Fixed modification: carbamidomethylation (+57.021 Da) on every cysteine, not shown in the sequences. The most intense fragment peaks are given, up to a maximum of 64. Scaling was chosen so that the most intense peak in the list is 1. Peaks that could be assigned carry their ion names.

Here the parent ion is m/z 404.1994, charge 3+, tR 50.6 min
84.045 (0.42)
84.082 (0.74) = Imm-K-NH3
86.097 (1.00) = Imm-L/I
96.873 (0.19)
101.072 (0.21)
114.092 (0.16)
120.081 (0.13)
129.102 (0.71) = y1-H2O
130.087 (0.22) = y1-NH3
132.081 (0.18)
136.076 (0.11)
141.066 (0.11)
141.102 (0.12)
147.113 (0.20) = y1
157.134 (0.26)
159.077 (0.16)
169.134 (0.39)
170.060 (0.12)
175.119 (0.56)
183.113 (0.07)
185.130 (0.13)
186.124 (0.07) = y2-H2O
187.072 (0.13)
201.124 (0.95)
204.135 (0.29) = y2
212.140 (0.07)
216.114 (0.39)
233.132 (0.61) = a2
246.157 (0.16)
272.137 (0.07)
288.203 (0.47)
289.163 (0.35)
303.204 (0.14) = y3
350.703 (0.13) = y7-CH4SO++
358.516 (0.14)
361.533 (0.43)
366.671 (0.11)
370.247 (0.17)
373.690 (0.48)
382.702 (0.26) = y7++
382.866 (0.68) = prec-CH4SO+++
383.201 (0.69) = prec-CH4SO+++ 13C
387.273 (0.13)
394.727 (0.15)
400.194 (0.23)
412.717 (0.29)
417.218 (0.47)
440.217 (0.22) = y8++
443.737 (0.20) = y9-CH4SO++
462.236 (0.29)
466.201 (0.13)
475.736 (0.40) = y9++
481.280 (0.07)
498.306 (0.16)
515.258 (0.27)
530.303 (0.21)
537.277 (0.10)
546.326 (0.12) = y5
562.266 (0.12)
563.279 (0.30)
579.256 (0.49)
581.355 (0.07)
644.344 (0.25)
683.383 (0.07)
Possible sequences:
- M(+15.99)IADAM(+15.99)DKVGK | 99%
PTMs: oxidation on M1 and oxidation on M6
Elemental formula: C49H87N13O18S2
Cleavages seen: 7 of 10
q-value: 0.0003
Measured neutral mass: 1209.576 Da
Further peaks fit a co-eluting peptide: KLQQANLQNR [z=3] - 175.119 = y1 | 289.163 = y2 | 370.247 = b3 | 417.218 = y3 | 498.306 = b4 | 530.303 = y4 | 683.383 = b6

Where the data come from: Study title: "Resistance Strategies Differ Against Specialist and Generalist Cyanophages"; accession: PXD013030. Experimental condition: organism: Synechococcus; treatment: cyanophage infection. The digestion used trypsin. The instrument was Q Exactive, and the fragmentation method was HCD.